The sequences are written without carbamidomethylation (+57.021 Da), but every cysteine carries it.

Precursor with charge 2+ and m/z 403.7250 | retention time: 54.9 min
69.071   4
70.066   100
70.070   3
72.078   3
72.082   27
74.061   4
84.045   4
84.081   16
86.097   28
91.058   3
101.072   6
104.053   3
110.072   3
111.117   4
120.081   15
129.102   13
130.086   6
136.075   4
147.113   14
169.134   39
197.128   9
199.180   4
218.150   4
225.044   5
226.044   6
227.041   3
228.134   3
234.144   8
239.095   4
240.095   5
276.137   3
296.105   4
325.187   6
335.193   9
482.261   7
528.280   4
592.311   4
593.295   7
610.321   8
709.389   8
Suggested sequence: PVQFTSK (99%)
Precursor mass error: +2.5 ppm | Cleavages seen: 6 of 6 | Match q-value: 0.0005 | Peptide ends: one end was not made by the enzyme | Residues the ladder does not order: none
Fragment ions:
70.066  immonium P
72.082  immonium V
74.061  immonium T
84.045  immonium Q-NH3
84.081  immonium K-NH3
101.072  immonium Q
120.081  immonium F
129.102  y_1-H2O
130.086  y_1-NH3
147.113  y_1
169.134  a_2
197.128  b_2
228.134  int. VQ
234.144  y_2
276.137  int. QF
325.187  b_3
335.193  y_3
482.261  y_4
592.311  y_5-H2O
593.295  y_5-NH3
610.321  y_5
709.389  y_6

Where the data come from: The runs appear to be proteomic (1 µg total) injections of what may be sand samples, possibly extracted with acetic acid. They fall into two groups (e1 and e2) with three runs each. Proteins were digested with trypsin. Fragmented by HCD.